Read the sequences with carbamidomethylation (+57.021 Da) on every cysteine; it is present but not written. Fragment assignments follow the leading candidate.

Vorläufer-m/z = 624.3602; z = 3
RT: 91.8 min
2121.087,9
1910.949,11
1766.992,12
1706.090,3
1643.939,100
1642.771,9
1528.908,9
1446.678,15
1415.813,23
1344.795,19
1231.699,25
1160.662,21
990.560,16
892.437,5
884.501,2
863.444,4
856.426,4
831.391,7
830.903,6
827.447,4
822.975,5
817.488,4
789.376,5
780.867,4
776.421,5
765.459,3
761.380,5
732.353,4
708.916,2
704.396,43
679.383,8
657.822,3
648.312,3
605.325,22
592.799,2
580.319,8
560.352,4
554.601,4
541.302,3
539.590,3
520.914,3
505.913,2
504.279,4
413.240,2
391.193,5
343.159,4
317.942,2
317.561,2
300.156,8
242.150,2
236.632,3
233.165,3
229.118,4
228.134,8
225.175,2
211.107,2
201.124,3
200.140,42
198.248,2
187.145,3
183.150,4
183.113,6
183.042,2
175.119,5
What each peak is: y15 at 1643.939, a2 at 200.140, y11 at 1231.699, y13 at 1415.813, y10 at 1160.662, y12 at 1344.795, y8 at 990.560, y14 at 1528.908, b2 at 228.134, internal-DLA at 300.156, y6 at 776.421, b3 at 343.159, internal-ID at 229.118, y4 at 560.352, internal-ID-CO at 201.124, internal-IDLA at 413.240, internal-LAG at 242.150, b2-NH3 at 211.107
Sequence: NIDLALAGITITDERKK
Conf.: confident, 99%
Molecular formula: C81H143N23O27
Monoisotopic mass: 1870.0524 Da
Mass error: +3.4 ppm
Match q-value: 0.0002
Observed mass: 1870.059 Da
Order taken from the database: N1-I2, G8-I9, T10-I11, T12-D13, E14-K17

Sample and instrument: Organism of origin: Salmonella enterica subsp. enterica serovar Typhimurium str. 14028S. The peptides come from proteins digested with trypsin. The mass spectrometer was Q Exactive.